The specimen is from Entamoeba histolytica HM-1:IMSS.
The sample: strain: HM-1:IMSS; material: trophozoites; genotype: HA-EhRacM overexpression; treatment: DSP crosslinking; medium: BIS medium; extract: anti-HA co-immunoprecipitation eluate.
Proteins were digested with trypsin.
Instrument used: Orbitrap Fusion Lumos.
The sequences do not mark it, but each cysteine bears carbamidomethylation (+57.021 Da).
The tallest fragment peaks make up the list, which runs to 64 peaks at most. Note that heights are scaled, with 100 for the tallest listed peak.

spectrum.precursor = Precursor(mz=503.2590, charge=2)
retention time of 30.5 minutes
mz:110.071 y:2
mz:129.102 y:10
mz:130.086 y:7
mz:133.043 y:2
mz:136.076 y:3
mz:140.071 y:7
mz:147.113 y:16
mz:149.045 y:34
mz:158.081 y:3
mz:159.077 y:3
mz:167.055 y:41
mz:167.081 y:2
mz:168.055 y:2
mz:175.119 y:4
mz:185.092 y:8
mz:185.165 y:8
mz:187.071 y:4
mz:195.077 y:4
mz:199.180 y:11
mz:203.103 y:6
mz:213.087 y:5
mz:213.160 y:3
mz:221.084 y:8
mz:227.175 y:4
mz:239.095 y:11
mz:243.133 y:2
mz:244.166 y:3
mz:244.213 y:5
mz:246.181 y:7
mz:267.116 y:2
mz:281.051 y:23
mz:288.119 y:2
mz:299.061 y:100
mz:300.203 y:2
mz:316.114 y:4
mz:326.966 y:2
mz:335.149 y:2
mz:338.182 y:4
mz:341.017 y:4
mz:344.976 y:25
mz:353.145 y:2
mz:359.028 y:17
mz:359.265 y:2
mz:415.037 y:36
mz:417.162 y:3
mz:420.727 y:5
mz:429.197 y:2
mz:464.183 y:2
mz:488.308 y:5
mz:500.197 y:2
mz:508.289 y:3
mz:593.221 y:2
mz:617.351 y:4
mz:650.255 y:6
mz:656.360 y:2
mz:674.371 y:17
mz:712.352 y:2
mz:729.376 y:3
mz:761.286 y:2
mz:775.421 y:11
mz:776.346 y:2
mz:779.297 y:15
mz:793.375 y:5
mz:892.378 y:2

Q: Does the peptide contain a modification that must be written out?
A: None.

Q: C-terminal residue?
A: K (lysine).

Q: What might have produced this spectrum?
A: ETTGEEIVK
Confidence: 99%
Alternatives: none found

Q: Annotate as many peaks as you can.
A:
147.113	y1
246.181	y2
359.265	y3
488.308	y4
617.351	y5
674.371	y6
775.421	y7
129.102	y1-H2O
130.086	y1-NH3
656.360	y6-H2O
213.087	b2-H2O
500.197	b5-H2O
203.103	a2

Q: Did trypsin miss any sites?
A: None.

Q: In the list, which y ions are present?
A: y1, y2, y3, y4, y5, y6 and y7.